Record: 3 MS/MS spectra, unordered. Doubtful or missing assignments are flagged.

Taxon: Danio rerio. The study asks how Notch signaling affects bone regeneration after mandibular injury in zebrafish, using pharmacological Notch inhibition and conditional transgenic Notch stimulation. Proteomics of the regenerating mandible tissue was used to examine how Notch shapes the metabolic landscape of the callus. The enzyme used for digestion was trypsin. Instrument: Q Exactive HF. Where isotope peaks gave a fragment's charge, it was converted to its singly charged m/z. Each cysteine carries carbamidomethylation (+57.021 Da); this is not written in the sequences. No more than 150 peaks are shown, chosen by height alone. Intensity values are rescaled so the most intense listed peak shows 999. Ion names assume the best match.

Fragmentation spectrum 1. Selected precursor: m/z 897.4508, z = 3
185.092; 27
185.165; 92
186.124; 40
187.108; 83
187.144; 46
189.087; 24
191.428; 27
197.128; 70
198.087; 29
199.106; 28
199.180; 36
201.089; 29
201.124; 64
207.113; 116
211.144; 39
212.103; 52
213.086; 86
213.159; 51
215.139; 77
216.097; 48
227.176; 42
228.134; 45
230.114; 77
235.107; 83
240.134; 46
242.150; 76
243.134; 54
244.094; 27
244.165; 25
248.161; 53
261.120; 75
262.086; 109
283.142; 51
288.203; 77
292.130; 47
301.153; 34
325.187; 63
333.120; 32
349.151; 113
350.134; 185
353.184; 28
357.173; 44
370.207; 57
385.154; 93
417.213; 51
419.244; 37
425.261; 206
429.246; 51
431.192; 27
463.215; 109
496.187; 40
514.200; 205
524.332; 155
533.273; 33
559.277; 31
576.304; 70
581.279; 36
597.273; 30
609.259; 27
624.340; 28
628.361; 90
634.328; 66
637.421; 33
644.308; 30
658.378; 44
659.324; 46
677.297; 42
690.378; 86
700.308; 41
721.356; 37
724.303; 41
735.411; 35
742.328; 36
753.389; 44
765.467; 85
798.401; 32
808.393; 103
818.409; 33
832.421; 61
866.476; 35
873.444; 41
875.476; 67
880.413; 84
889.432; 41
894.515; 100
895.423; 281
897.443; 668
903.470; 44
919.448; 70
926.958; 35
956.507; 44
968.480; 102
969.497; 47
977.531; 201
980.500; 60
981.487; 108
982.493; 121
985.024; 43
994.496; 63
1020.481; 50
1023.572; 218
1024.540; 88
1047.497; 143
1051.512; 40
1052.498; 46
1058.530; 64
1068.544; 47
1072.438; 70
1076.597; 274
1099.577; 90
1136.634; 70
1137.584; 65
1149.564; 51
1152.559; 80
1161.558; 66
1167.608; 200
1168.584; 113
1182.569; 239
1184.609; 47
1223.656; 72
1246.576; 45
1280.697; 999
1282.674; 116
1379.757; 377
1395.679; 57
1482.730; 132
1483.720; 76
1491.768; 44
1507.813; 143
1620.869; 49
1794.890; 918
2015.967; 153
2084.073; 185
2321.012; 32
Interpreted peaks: 753.39 = y_6+; 968.48 = y_8+ +SQ; 1182.57 = y_10+ +DV; 1395.68 = y_12+ +NV; 1482.73 = y_13+ +S; 926.96 = y_17++; 2015.97 = y_18+ +Y; 350.13 = b_3+ +SDF; 463.22 = b_4+ +L; 576.30 = b_5+ +L; 212.10 = y_3-H2O++; 832.42 = y_15-NH3++; 889.43 = y_16-H2O++; 897.44 = parent+++
Call: SDFLLVYGDVVSNVDVSQALQEHR
Estimated confidence: 90%
PTMs: none
Cleavages seen: 10 of 23

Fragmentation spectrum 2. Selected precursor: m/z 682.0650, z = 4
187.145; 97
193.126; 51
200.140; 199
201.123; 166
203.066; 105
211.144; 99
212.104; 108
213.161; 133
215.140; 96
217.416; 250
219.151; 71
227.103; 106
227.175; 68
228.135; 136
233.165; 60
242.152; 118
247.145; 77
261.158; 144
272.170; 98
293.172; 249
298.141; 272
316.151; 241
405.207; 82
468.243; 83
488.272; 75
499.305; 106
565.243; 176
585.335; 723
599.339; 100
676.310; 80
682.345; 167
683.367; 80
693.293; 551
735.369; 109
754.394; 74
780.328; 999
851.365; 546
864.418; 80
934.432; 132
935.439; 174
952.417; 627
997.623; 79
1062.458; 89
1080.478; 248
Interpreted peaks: 405.21 = y_3+ +TER; 565.24 = y_4+ +C; 693.29 = y_6+ +GA; 780.33 = y_7+ +S; 851.37 = y_8+ +A; 952.42 = y_9+ +T; 1080.48 = y_10+ +Q; 203.07 = b_2+ +DS; 316.15 = b_3+ +I; 599.34 = b_6+ +LGL; 1062.46 = y_10-H2O+; 298.14 = b_3-H2O+; 468.24 = b_5-H2O+; 201.12 = int SI; 227.18 = int IL; 242.15 = int LQ
Call: DSILGLMWAAEEESLQTASGACTER
Estimated confidence: 45%
Next best: DSILGLMWAAEEESIQTASGACTER (confidence 45%)

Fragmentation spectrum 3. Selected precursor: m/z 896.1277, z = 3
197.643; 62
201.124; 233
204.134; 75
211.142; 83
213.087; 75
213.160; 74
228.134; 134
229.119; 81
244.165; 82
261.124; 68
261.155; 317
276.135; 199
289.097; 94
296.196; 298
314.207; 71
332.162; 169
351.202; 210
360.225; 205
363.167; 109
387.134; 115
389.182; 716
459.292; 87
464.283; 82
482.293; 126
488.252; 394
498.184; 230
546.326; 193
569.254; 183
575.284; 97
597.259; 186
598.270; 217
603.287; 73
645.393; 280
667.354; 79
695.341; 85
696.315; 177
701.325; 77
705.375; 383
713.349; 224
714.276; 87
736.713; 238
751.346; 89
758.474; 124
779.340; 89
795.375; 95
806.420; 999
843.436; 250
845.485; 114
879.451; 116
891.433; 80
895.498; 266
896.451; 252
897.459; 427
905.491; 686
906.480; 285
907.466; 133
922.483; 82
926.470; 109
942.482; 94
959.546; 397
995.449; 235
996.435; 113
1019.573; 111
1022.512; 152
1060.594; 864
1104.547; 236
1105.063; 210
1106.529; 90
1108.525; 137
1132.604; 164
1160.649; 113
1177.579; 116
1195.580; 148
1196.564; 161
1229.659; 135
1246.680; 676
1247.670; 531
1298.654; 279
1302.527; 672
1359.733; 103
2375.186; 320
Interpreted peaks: 705.38 = y_7+; 806.42 = y_8+ +T; 905.49 = y_9+ +V; 1132.60 = y_11+ +NL; 1246.68 = y_12+ +N; 1359.73 = y_13+ +L; 713.35 = b_7+; 926.47 = b_9+ +VN; 1229.66 = y_12-NH3+; 498.18 = b_5-NH3+; 597.26 = b_6-NH3+; 695.34 = b_7-H2O+; 696.32 = b_7-NH3+; 795.38 = b_8-NH3+; 1022.51 = b_10-NH3+; 289.10 = int CGA; 296.20 = int LVT-H2O; 314.21 = int LVT
Call: QPSSDVVVNICGALNNLVTGSMLAAR
Estimated confidence: 90%
PTMs: only the fixed ones
Cleavages seen: 8 of 25